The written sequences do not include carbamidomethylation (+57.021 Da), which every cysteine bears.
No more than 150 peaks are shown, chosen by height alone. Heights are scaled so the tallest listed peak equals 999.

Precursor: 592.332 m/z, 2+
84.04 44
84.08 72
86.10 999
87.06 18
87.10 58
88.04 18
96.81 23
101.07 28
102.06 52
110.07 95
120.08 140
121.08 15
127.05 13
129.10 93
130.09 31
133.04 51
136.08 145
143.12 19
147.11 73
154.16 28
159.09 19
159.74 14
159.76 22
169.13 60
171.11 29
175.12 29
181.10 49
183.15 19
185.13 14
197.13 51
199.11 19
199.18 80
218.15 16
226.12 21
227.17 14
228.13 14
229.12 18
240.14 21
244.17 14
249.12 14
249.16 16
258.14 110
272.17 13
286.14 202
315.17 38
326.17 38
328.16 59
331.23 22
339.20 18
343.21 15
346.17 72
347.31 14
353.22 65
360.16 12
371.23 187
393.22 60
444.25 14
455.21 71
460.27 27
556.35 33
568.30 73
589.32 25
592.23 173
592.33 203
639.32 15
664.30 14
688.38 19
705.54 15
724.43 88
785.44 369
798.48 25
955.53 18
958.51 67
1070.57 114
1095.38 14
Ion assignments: 84.04 [imm E-H2O] | 84.08 [imm K-NH3] | 86.10 [imm L/I] | 87.10 [imm L/I isotope] | 102.06 [imm E] | 129.10 [y1-H2O] | 130.09 [y1-NH3] | 143.12 [int GI-CO] | 147.11 [y1] | 169.13 [int PV-CO] | 171.11 [int GI] | 185.13 [int LA] | 197.13 [int PV] | 218.15 [y2] | 229.12 [b2] | 258.14 [a3] | 286.14 [b3] | 331.23 [y3] | 393.22 [y7++] | 455.21 [int PVEE] | 460.27 [y4] | 568.30 [int PVEEL] | 589.32 [y5] | 592.33 [p++] | 785.44 [y7] | 1070.57 [y10]
Call: IN[Deamidated]GIPVEELAK
Conf.: 0.99
Formula: C53H90N12O18
Theoretical neutral mass: 1182.6496 Da
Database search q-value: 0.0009
Protein's organism: Homo sapiens
Precursor neutral mass: 1182.649 Da

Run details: The origin of the sample is Homo sapiens. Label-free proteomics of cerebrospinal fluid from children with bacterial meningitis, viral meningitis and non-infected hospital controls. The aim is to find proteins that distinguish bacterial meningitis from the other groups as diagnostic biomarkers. Sample conditions: material: cerebrospinal fluid. Peptides were produced with trypsin as the protease. Tandem mass spectra were obtained on Q Exactive. Fragment m/z values are singly charged equivalents where a charge could be assigned, and as recorded otherwise.